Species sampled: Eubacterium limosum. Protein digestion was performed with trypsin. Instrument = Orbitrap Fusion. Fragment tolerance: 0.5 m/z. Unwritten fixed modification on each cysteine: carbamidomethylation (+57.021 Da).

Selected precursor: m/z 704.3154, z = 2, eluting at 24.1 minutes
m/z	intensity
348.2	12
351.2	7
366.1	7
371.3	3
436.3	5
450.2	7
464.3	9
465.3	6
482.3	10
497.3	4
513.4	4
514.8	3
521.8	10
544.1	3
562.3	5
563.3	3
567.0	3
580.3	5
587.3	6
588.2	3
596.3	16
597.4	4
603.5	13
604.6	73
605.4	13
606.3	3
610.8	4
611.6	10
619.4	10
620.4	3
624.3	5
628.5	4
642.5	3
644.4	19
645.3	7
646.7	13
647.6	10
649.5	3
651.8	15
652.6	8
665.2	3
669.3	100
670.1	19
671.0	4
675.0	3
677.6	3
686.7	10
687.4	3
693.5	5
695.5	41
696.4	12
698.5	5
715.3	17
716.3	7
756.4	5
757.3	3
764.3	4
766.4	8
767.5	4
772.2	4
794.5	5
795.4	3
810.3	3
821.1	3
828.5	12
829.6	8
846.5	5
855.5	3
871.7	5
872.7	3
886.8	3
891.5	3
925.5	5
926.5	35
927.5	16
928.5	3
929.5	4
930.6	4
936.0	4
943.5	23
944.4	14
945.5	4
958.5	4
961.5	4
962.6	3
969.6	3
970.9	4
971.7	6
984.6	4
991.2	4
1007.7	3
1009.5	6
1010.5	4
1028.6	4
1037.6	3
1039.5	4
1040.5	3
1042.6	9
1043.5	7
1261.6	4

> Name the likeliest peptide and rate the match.
  DSYVDIAGHGMDK (secure)

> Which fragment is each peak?
parent-H2O²⁺	695.5
y9-NH3	926.5
y9	943.5
y6	644.4
y7	715.3
y9-NH3 iso1	927.5
y9 iso1	944.4
y12²⁺	646.7
y11²⁺	603.5
y8	828.5
b3-H2O	348.2
y10²⁺	521.8
y10	1042.6
y8 iso1	829.6
y6 iso1	645.3
y4	450.2
b3	366.1
y7 iso1	716.3
y10 iso1	1043.5
y5	587.3
y9-H2O	925.5
b6	693.5
b5	580.3
b5-H2O	562.3
b9	958.5
b7	764.3
b12	1261.6

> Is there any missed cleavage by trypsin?
There are none.

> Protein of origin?
LytR family transcriptional regulator (B2M23_14055, A0AAC9QV65), residues 108 to 120; the same sequence is also encoded elsewhere (other genes: 1).